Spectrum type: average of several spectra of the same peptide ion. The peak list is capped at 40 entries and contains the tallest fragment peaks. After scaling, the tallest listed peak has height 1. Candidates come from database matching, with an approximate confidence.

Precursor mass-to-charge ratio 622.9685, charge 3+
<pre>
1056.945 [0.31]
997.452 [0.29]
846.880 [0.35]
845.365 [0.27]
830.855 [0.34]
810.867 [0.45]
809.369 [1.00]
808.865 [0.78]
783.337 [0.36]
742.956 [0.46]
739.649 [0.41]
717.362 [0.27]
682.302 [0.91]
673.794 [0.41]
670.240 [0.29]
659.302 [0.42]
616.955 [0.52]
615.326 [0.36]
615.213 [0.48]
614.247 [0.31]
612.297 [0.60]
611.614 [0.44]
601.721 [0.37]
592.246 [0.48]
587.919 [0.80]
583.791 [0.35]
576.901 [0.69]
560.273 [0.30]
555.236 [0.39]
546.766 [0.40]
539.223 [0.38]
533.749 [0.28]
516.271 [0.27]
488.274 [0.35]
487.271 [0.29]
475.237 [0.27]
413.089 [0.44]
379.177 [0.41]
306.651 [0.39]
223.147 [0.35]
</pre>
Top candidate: HIHVWHGNHHHHYR, fairly confident
Backbone bonds with an ion: 5 of 13
Peaks accounted for: a2 at 223.147; y4²⁺ at 306.651; y3 at 475.237; b4 at 487.271; internal-HVWH at 560.273; y4 at 612.297; p-H2O³⁺ at 616.955; y10-NH3²⁺ at 682.302; y12²⁺ at 808.865; y12²⁺+i at 809.369; b13²⁺ at 846.880

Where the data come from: Organism(s): Zea mays. Fragmentation | CID.